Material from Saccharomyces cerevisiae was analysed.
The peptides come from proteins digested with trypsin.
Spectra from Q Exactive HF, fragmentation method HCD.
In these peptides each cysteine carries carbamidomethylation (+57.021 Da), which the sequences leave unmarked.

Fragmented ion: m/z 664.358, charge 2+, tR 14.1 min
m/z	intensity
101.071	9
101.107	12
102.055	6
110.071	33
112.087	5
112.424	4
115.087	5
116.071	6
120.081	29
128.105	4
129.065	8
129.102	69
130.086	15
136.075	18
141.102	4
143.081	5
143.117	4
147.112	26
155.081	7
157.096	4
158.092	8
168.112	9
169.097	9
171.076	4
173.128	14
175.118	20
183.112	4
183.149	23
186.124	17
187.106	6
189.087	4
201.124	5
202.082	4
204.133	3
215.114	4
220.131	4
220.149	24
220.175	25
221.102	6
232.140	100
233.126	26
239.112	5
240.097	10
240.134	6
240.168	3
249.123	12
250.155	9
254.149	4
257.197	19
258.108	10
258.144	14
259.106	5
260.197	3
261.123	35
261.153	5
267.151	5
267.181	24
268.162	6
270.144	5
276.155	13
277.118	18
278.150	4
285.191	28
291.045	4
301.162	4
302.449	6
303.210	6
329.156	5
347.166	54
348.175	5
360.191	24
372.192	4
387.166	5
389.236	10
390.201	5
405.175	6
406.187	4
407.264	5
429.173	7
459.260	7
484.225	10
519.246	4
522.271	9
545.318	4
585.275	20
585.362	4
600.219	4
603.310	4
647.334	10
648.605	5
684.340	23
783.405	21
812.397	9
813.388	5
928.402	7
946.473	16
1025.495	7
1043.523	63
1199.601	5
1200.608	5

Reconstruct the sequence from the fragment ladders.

The neutral mass is 1326.701 Da for the 2+ precursor at m/z 664.358.

The y series goes from the C-terminus, and its starting value is water plus a proton (19.018):
y1 175.118: +156.100 = R
y2 232.140: +57.022 = G
y3 347.166: +115.026 = D
y4 484.225: +137.059 = H
y5 585.275: +101.050 = T
y6 684.340: +99.065 = V
y7 783.405: +99.065 = V
y8 946.473: +163.068 = Y
y9 1043.523: +97.050 = P
y11 1199.601: +156.078 = a gap that could be G + V
From the final y ion to the full peptide (MH+): 128.11 = K

b-ion ladder, read starting at the N-terminus, from a single proton (1.007):
b2 186.124: +185.117 = a gap that could be G + K
b3 285.191: +99.067 = V

Given the precursor mass, the b ion at 186.124 and the y ion at 1199.601 break bonds that are 57.01 apart: G

Peptide: KGVPYVVTHDGR | calculated mass: 1326.704 Da.

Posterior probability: 99%
Fragment matches:
101.107  a1
110.071  imm H
112.087  imm R-NH3
129.102  internal GV-CO
136.075  imm Y
157.096  internal GV
158.092  y1-NH3
168.112  b2-H2O
169.097  b2-NH3
173.128  internal VT-CO
175.118  y1
183.112  internal VT-H2O
186.124  b2
201.124  internal VT
215.114  y2-NH3
221.102  internal TH-H2O
232.140  y2
233.126  internal PY-CO
239.112  internal TH
254.149  internal GVP
257.197  a3
261.123  internal PY
267.181  b3-H2O
268.162  b3-NH3
285.191  b3
329.156  y3-H2O
347.166  y3
360.191  internal VPY
459.260  internal VPYV
484.225  y4
522.271  y9^2+
585.275  y5
684.340  y6
783.405  y7
946.473  y8
1043.523  y9
1199.601  y11
1200.608  y11 iso1